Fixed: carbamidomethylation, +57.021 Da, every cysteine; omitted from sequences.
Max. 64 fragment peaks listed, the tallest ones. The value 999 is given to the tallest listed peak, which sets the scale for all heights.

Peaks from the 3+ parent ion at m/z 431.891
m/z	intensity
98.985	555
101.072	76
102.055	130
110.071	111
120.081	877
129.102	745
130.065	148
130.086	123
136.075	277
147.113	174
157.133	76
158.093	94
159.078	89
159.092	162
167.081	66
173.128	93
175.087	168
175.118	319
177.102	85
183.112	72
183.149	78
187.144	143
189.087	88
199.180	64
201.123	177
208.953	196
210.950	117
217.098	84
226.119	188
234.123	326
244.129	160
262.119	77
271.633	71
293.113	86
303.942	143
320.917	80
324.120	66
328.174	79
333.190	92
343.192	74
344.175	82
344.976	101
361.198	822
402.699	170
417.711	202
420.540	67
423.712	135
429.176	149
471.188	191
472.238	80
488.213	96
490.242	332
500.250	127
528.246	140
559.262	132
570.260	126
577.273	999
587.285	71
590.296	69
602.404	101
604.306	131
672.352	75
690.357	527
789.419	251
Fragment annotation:
175.118 → y1
361.198 → y2
490.242 → y3
577.273 → y4
690.357 → y5
789.419 → y6
262.119 → b2
604.306 → b5
158.093 → y1-NH3
344.175 → y2-NH3
472.238 → y3-H2O
559.262 → y4-H2O
672.352 → y5-H2O
488.213 → b4-NH3
587.285 → b5-NH3
234.123 → a2
173.128 → LS-CO internal
183.112 → LS-H2O internal
201.123 → LS internal
244.129 → DK internal
102.055 → E immonium
120.081 → F immonium
159.092 → W immonium
Proposed sequence: NFDKVLSEWR (0.99)
Calculated mass: 1292.6513 Da
Backbone bonds with an ion: 7 of 9
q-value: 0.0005
From protein: Myosin-8 (Myh8, P13542)
Order not fixed by the main ion series: N1-F2, D3-K4

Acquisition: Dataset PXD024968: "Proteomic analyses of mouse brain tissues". The sample was taken from Mus musculus. Digestion protease: trypsin. MS/MS on Q Exactive HF, fragmentation by HCD.